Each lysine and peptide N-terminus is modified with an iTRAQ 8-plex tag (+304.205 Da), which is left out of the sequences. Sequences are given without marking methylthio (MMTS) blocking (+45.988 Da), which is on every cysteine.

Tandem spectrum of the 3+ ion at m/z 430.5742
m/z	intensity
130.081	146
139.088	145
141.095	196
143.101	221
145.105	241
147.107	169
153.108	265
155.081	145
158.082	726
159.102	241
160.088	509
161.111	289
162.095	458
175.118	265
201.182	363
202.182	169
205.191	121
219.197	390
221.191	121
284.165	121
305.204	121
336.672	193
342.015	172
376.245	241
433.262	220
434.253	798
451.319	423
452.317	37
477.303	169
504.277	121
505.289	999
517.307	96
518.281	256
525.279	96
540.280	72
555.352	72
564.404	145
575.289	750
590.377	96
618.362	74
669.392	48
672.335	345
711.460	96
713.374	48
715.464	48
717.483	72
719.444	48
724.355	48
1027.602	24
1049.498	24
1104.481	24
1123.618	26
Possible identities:
#1 EALPGSGQAR, probability 0.95
Modifications: only the fixed ones
Theoretical neutral mass: 1288.7042 Da
Mass error: -2.7 ppm
Matched intensity: 30%
Backbone bonds with an ion: 5 of 9
Protein match: Putative protein-lysine deacylase ABHD14B (ABHD14B, Q96IU4)
Position in protein: 23-32
Precursor neutral mass: 1288.701 Da
Order not shown by the fragments: G5-A9
Annotated peaks:
175.118,y1
575.289,y6
672.335,y7
336.672,y7^2
434.253,b1
505.289,b2
590.377,a3

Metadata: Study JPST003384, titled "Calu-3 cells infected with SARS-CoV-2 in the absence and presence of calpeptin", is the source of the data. Derived from Homo sapiens. Conditions of this sample: strain: Calu-3; material: cells. Digestion of the proteins employed trypsin. Instrument | TripleTOF 5600.